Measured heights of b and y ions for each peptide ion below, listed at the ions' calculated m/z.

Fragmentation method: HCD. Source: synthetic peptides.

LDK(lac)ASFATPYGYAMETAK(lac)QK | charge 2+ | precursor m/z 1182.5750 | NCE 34
147.113 : 15 = y1
229.118 : 23 = b2
429.234 : 59 = b3
475.287 : 28 = y3
500.271 : 19 = b4
546.325 : 34 = y4
647.372 : 42 = y5
776.415 : 29 = y6
978.492 : 24 = y8
1068.520 : 22 = y18++
1141.556 : 16 = y9
1198.577 : 46 = y10
1361.641 : 24 = y11
1458.693 : 100 = y12
1559.741 : 35 = y13
1630.778 : 21 = y14

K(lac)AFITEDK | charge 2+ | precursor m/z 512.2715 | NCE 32
147.113 : 51 = y1
262.140 : 53 = y2
272.160 : 63 = b2
317.184 : 3 = b5++
381.705 : 1 = b6++
391.182 : 17 = y3
419.229 : 62 = b3
492.230 : 71 = y4
605.314 : 39 = y5
633.361 : 2 = b5
752.383 : 100 = y6
823.420 : 55 = y7

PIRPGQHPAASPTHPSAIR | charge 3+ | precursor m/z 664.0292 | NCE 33
175.119 : 30 = y1
393.722 : 36 = b7++
439.746 : 42 = y8++
442.248 : 33 = b8++
543.325 : 70 = y5
602.825 : 30 = y12++
649.378 : 33 = b6
786.437 : 100 = b7
878.484 : 88 = y8
965.516 : 39 = y9
1036.553 : 47 = y10

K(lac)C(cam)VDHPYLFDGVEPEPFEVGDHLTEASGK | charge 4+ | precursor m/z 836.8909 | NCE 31
147.113 : 22 = y1
204.134 : 19 = y2
246.127 : 4 = y5++
291.166 : 18 = y3
362.203 : 28 = y4
421.722 : 8 = y8++
460.222 : 1 = b3
479.235 : 1 = y9++
496.244 : 38 = y14+++
507.746 : 16 = y10++
557.280 : 16 = y11++
571.609 : 23 = y16+++
592.294 : 31 = y6
616.792 : 4 = b9++
620.282 : 4 = b15+++
621.802 : 9 = y12++
695.336 : 11 = y13++
702.816 : 22 = b11++
705.378 : 29 = y7
743.862 : 100 = y14++
752.350 : 3 = b12++
808.384 : 23 = y15++
809.361 : 4 = b6
842.437 : 7 = y8
856.910 : 66 = y16++
865.398 : 51 = b14++
878.418 : 2 = y24+++
921.431 : 14 = y17++
1014.485 : 28 = y10
1085.508 : 5 = b8
1113.553 : 23 = y11
1232.577 : 2 = b9
1242.596 : 27 = y12
1268.598 : 5 = y23++
1377.131 : 2 = b23++
1389.664 : 11 = y13
1404.625 : 8 = b11
1486.717 : 21 = y14
1503.694 : 1 = b12
1712.813 : 4 = y16
1841.855 : 1 = y17

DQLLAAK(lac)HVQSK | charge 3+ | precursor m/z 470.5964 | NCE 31
147.113 : 22 = y1
234.145 : 25 = y2
244.093 : 100 = b2
299.669 : 4 = y5++
357.177 : 11 = b3
362.203 : 11 = y3
399.727 : 13 = y6++
435.246 : 38 = y7++
461.272 : 17 = y4
470.261 : 6 = b4
470.764 : 94 = y8++
527.306 : 62 = y9++
541.298 : 1 = b5
583.848 : 32 = y10++
598.331 : 37 = y5
612.335 : 1 = b6
798.447 : 14 = y6
812.451 : 1 = b7
869.484 : 27 = y7
940.521 : 33 = y8

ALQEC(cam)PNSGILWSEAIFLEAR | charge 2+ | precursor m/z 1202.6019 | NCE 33
175.119 : 25 = y1
185.128 : 18 = b2
246.156 : 44 = y2
313.187 : 32 = b3
375.199 : 16 = y3
442.230 : 22 = b4
488.283 : 18 = y4
602.260 : 6 = b5
635.351 : 41 = y5
748.435 : 16 = y6
819.472 : 34 = y7
901.975 : 4 = y16++
948.515 : 15 = y8
981.991 : 2 = y17++
1035.547 : 78 = y9
1070.494 : 3 = b10
1221.626 : 84 = y10
1334.710 : 100 = y11
1447.794 : 15 = y12
1504.816 : 37 = y13
1591.848 : 25 = y14
1705.891 : 11 = y15
1802.944 : 95 = y16
1962.974 : 11 = y17

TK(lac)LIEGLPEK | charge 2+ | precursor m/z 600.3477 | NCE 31
147.113 : 37 = y1
302.171 : 76 = b2
373.208 : 100 = y3
415.255 : 42 = b3
486.292 : 19 = y4
528.339 : 8 = b4
543.314 : 19 = y5
657.382 : 4 = b5
672.356 : 17 = y6
714.403 : 19 = b6
785.440 : 27 = y7
827.487 : 8 = b7
898.524 : 80 = y8
1053.583 : 55 = b9

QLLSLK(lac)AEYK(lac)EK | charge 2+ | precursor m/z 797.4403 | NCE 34
147.113 : 13 = y1
242.150 : 56 = b2
276.155 : 15 = y2
355.234 : 38 = b3
442.266 : 10 = b4
476.271 : 41 = y3
520.269 : 7 = y7++
555.350 : 3 = b5
576.811 : 5 = y8++
639.335 : 49 = y4
768.377 : 39 = y5
839.415 : 100 = y6
1039.531 : 82 = y7
1152.615 : 35 = y8
1239.647 : 88 = y9
1352.731 : 57 = y10
1465.815 : 3 = y11

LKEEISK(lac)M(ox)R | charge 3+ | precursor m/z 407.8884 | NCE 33
161.581 : 1 = y2++
175.119 : 100 = y1
242.186 : 32 = b2
250.639 : 4 = b4++
261.639 : 9 = y3++
305.155 : 12 = y4++
322.154 : 70 = y2
350.697 : 2 = b6++
371.229 : 28 = b3
500.271 : 44 = b4
522.270 : 51 = y3
524.273 : 4 = b8++
554.787 : 3 = y8++
609.302 : 88 = y4
613.356 : 8 = b5
722.387 : 7 = y5
851.429 : 8 = y6
980.472 : 5 = y7

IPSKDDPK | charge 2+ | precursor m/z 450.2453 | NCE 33
147.113 : 86 = y1
211.144 : 100 = b2
244.166 : 39 = y2
298.176 : 3 = b3
359.193 : 16 = y3
426.271 : 2 = b4
474.219 : 66 = y4
602.314 : 12 = y5
656.325 : 5 = b6

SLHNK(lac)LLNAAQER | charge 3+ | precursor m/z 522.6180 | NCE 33
175.119 : 21 = y1
201.123 : 7 = b2
216.614 : 1 = y3++
252.132 : 2 = y4++
304.162 : 10 = y2
326.674 : 24 = b5++
338.182 : 10 = b3
383.216 : 8 = b6++
432.220 : 28 = y3
439.758 : 2 = b7++
452.225 : 18 = b4
496.780 : 1 = b8++
503.257 : 52 = y4
532.298 : 6 = b9++
574.294 : 53 = y5
652.341 : 65 = b5
688.337 : 100 = y6
696.367 : 1 = b12++
765.425 : 45 = b6
801.421 : 28 = y7
878.509 : 7 = b7
992.552 : 3 = b8
1063.589 : 2 = b9

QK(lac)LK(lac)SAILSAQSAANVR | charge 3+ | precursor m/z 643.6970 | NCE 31
175.119 : 100 = y1
321.695 : 25 = b4++
329.182 : 25 = b2
373.201 : 20 = y7++
388.230 : 25 = y3
400.729 : 14 = b6++
442.266 : 34 = b3
452.236 : 2 = y9++
459.267 : 36 = y4
513.813 : 2 = b8++
530.305 : 39 = y5
557.329 : 10 = b9++
617.337 : 64 = y6
642.382 : 3 = b4
729.414 : 4 = b5
744.412 : 3 = y14++
745.395 : 33 = y7
800.451 : 42 = b6
816.432 : 31 = y8
903.464 : 52 = y9
913.535 : 13 = b7
1016.548 : 22 = y10
1026.619 : 14 = b8

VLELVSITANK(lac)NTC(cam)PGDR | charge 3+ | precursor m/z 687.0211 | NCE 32
175.119 : 30 = y1
213.160 : 61 = b2
222.614 : 18 = y4++
290.146 : 2 = y2
342.202 : 63 = b3
347.167 : 6 = y3
444.220 : 100 = y4
455.286 : 35 = b4
641.387 : 3 = b6
1240.715 : 11 = b11